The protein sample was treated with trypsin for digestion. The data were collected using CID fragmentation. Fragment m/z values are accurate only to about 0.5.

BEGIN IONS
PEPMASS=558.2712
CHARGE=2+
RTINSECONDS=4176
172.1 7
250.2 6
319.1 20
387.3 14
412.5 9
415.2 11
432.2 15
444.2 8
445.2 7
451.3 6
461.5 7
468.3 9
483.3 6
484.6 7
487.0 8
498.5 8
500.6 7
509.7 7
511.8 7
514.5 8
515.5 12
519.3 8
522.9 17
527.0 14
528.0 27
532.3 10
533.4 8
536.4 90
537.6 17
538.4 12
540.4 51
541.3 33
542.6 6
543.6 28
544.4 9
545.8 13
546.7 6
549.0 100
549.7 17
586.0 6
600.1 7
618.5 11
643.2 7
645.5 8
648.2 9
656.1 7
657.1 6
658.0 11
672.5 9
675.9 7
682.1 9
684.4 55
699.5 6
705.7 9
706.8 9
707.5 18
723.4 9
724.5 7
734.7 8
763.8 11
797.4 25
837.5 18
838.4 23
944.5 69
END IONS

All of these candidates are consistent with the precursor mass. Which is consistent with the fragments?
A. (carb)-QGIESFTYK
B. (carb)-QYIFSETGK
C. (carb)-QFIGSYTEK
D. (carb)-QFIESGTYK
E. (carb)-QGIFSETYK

Final answer: D, (carb)-QFIESGTYK.

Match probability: 90%
Interpreted peaks: b1 at 172.1 | b2 at 319.1 | b3-NH3 at 415.2 | b3 at 432.2 | y4 at 468.3 | parent-H2O^2+ at 549.0 | b5 at 648.2 | y6 at 684.4 | y7 at 797.4 | y8 at 944.5